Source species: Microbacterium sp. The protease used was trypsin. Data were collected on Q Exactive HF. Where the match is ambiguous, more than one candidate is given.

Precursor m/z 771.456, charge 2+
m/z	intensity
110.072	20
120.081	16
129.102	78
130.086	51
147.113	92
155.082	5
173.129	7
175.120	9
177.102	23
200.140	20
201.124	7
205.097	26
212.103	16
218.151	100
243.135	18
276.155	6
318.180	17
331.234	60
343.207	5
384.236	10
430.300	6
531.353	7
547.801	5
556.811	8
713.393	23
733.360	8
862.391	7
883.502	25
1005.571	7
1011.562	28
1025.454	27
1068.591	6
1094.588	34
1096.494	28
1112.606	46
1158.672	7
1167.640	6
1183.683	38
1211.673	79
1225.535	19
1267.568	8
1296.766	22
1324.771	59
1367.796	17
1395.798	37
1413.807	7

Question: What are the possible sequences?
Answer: LNRVTEGLGATVLAK
Estimated probability: 99%

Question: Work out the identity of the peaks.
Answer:
m/z 129.10: y1-H2O
m/z 130.09: y1-NH3
m/z 147.11: y1
m/z 200.14: a2
m/z 201.12: y2-NH3
m/z 218.15: y2
m/z 331.23: y3
m/z 384.24: b3
m/z 430.30: y4
m/z 531.35: y5
m/z 547.80: b11-H2O^2
m/z 556.81: b11^2
m/z 713.39: b6
m/z 883.50: b8
m/z 1011.56: b10
m/z 1094.59: b11-H2O
m/z 1112.61: b11
m/z 1158.67: y12
m/z 1183.68: a12
m/z 1211.67: b12
m/z 1296.77: y13-H2O
m/z 1324.77: b13
m/z 1367.80: a14
m/z 1395.80: b14
Probably mixed in: GFLEAYEEGRDEK (2+), giving b2 205.10, y2 276.16, b3 318.18, y7 862.39, y8 1025.45, y9 1096.49, y10 1225.54, b11 1267.57